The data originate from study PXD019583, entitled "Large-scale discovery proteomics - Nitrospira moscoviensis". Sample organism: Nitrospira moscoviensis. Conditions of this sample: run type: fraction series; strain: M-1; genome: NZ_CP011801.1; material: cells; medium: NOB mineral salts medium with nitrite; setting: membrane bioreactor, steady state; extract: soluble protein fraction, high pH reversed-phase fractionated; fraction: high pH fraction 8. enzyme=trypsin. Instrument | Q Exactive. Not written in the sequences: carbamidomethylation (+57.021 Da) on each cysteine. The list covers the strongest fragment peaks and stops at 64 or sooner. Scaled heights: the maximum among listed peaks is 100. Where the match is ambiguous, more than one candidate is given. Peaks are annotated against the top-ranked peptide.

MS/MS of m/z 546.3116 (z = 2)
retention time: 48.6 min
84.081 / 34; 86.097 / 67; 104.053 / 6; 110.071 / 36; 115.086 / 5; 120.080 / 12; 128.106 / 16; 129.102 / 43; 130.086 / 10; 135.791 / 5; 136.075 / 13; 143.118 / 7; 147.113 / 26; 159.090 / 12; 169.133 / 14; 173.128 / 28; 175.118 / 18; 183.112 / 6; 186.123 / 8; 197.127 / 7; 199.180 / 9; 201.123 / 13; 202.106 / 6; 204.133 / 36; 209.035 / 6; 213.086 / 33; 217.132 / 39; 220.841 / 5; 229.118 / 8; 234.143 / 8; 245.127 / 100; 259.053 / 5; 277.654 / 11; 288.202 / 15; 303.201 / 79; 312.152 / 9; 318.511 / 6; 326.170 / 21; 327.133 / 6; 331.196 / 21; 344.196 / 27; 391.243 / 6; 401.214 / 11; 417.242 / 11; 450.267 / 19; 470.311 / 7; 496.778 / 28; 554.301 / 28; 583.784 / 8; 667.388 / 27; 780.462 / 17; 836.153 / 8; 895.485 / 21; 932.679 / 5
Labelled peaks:
ion	m/z
y1	175.118
y2	288.202
y3	417.242
y4	554.301
y4(2+)	277.654
y5	667.388
y6	780.462
y7	895.485
y8(2+)	496.778
b2	197.127
b3	312.152
a2	169.133
int PDI	326.170
immonium L/I	86.097
immonium H	110.071
Leading candidate: VPDIIHELR (confident, 99%)
PTMs: none
Formula: C49H82N14O14
Calculated mass: 1090.6135 Da
Precursor mass error: -4.4 ppm
Cleavages seen: 8 of 8
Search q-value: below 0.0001
Protein: UDP-glucose/GDP-mannose dehydrogenase family protein (NITMOv2_3370, A0A0K2GGL3)
Position in protein: 335-343
Order taken from the database: none